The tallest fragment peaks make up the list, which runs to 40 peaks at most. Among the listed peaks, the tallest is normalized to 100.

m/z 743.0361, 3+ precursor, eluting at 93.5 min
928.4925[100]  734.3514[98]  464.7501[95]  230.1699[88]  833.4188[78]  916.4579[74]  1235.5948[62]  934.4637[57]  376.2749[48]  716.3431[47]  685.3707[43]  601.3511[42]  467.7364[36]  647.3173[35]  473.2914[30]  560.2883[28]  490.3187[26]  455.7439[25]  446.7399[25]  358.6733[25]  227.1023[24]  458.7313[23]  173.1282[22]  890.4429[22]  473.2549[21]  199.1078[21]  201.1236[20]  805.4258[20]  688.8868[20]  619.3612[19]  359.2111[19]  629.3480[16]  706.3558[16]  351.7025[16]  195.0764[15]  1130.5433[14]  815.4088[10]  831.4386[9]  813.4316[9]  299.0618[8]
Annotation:
  376.2749 y1 +K[TMT6plex]
  490.3187 y2 +N
  619.3612 y3 +E
  359.2111 b1 +[TMT6plex]-E
  473.2549 b2 +N
  560.2883 b3 +S
  647.3173 b4 +S
  734.3514 b5 +S
  833.4188 b6 +V
  934.4637 b7 +T
  1235.5948 b10 +VSD
  473.2914 y2-NH3
  601.3511 y3-H2O
  831.4386 y5-CH4SO
  928.4925 y6-CH4SO
  1130.5433 y8-CH4SO
  716.3431 b5-H2O
  815.4088 b6-H2O
  916.4579 b7-H2O
  706.3558 a5
  805.4258 a6
  173.1282 VT-CO internal
  199.1078 PE-CO internal
  201.1236 VT internal
  227.1023 PE internal
  230.1699 intact tag
Likeliest peptide: [TMT6plex]-ENSSSVTVSDPEM[Oxidation]ENK[TMT6plex] (0.90)
Elemental formula: C85[13C]8H153N21[15N]2O37S | Share of listed intensity explained: 73% | Bond coverage: 11 of 15 | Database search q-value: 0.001 | Taxon: Homo sapiens | Precursor neutral mass: 2226.086 Da | Order taken from the database: V8-D10, P11-M13

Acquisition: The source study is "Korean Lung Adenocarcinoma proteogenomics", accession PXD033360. Sample origin: Homo sapiens. Experimental condition: material: lung tissue; clinical group: never-smoker lung adenocarcinoma without EGFR or ALK alteration; extract: tryptic peptides, high-pH reversed-phase fraction, global proteome; fraction: 9. Digestion protease: trypsin. Recorded with HCD fragmentation (instrument: Q Exactive).